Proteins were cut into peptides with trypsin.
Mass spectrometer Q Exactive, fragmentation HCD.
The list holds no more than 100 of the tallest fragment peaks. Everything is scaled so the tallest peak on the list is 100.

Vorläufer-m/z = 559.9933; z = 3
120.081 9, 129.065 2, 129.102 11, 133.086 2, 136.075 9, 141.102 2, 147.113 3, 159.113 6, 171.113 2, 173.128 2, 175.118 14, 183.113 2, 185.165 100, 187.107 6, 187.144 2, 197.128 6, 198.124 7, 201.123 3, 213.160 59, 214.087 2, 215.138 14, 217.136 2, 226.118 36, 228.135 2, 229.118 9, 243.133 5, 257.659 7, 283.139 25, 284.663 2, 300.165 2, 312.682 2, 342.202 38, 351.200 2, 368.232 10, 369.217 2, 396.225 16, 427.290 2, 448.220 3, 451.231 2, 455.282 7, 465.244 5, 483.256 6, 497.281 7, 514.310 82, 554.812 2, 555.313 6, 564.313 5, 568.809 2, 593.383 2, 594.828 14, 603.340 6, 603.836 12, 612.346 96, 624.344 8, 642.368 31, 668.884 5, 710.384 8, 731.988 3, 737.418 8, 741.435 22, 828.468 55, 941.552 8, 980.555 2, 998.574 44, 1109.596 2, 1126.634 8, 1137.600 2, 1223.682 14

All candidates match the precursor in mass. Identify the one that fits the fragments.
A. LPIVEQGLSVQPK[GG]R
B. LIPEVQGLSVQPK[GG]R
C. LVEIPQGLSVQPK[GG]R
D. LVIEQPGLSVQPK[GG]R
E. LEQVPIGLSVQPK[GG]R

Answer: C

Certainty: 99%
Identified fragments:
* 185.165 = a2+
* 612.346 = y10++
* 514.310 = y3+
* 213.160 = b2+
* 828.468 = y6+
* 998.574 = y8+
* 342.202 = b3+
* 226.118 = internal PQ
* 642.368 = y4+
* 283.139 = internal PQG
* 741.435 = y5+
* 396.225 = internal IPQG
* 215.138 = internal EI-CO
* 175.118 = y1+
* 1223.682 = y10+
* 603.836 = y10-NH3++
* 229.118 = internal VE
* 941.552 = y7+
* 737.418 = b7+
* 1126.634 = y9+
* 257.659 = y3++
* 198.124 = internal PQ-CO
* 497.281 = y3-NH3+
* 455.282 = b4+
* 603.340 = y10-H2O++
* 483.256 = internal PQGLS
* 159.113 = internal SV-CO
* 187.107 = internal SV
* 668.884 = y11++
* 243.133 = internal EI
* 201.123 = internal LS
* 1109.596 = y9-NH3+
* 427.290 = a4+
* 980.555 = y8-H2O+
* 554.812 = y9-H2O++
* 228.135 = internal VQ
* 183.113 = internal LS-H2O
* 173.128 = internal LS-CO
* 171.113 = internal GL